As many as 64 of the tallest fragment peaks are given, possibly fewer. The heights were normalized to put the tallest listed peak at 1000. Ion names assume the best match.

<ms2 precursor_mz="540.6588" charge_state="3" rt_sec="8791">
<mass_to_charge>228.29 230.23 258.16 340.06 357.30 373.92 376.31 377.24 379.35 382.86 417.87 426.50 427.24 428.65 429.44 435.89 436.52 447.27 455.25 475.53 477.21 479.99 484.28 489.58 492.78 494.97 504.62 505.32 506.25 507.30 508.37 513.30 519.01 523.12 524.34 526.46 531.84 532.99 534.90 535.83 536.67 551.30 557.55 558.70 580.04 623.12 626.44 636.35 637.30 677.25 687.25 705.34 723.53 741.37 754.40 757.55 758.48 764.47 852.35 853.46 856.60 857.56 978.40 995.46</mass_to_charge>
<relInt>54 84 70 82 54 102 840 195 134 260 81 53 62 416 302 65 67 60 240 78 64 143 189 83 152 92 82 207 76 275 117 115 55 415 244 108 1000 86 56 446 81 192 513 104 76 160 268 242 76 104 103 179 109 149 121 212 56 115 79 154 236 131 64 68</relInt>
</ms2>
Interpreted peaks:
376.31,y1+
507.30,y2+
636.35,y3+
764.47,y4+
382.86,y4++
513.30,b3+
757.55,b5+
379.35,b5++
856.60,b6+
428.65,b6++
492.78,b7++
557.55,b8++
623.12,b9++
479.99,y6-H2O++
626.44,b4-H2O+
534.90,precursor-H2O+++
377.24,y1+ iso1
508.37,y2+ iso1
637.30,y3+ iso1
758.48,b5+ iso1
857.56,b6+ iso1
Ranked matches:
#1 [TMT6plex]-VLAMLVQEMK[TMT6plex] (prob. 99%)
Modifications: a TMT 6/10/11-plex tag on the N-terminus and a TMT 6/10/11-plex tag on K10
Theoretical neutral mass: 1618.9556 Da
Precursor mass error: -0.6 ppm
Intensity explained: 43%
Cleavages seen: 6 of 9
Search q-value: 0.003
Protein match: Histone-lysine N-methyltransferase SETD1A (SETD1A, O15047)
Protein positions: 794-803
Measured neutral mass: 1618.955 Da

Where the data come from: Taxonomy: Homo sapiens. Sample details: fraction: 17. The peptides come from proteins digested with trypsin. Measured on Orbitrap Fusion Lumos (CID). Fragments were measured at unit resolution, so match them within 0.5 m/z.